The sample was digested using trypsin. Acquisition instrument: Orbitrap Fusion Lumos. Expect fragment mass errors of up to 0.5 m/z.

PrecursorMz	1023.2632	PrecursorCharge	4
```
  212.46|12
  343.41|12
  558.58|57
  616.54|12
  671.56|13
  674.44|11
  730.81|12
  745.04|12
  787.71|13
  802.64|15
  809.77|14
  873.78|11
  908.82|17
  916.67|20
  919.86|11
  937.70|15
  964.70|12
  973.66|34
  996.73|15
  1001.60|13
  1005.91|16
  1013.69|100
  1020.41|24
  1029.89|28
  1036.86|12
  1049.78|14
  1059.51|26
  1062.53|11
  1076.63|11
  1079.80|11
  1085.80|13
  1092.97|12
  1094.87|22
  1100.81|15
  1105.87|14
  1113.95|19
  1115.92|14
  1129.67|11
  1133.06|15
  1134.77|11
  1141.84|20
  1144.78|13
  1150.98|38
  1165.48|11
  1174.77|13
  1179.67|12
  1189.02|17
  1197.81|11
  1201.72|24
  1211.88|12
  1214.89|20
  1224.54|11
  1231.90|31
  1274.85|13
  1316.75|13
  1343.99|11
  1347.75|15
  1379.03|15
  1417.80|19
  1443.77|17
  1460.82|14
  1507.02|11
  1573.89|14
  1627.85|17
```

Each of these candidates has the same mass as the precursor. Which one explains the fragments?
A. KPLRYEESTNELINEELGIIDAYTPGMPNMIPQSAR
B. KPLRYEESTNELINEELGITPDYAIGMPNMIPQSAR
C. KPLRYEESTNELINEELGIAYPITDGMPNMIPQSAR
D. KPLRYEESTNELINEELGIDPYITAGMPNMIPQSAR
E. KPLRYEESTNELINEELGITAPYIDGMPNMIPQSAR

Option C, KPLRYEESTNELINEELGIAYPITDGMPNMIPQSAR. Matched ions (b and y): 16 for A, 18 for B, 21 for C, 17 for D and 18 for E.

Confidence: 0.99
What each peak is:
m/z 558.58: y(5)
m/z 671.56: y(6)
m/z 674.44: b(11)++
m/z 787.71: b(13)++ or b(6)
m/z 802.64: y(7)
m/z 916.67: b(7) or y(8)
m/z 973.66: b(16)++
m/z 1013.69: y(9)
m/z 1049.78: b(18)-H2O++
m/z 1141.84: b(20)-H2O++
m/z 1144.78: y(10)
m/z 1150.98: b(20)++
m/z 1201.72: y(11)
m/z 1231.90: b(21)++
m/z 1316.75: y(12)
m/z 1347.75: b(11)
m/z 1379.03: b(24)-H2O++
m/z 1417.80: y(13)
m/z 1443.77: b(12)-NH3
m/z 1460.82: b(12)
m/z 1573.89: b(13)
m/z 1627.85: y(15)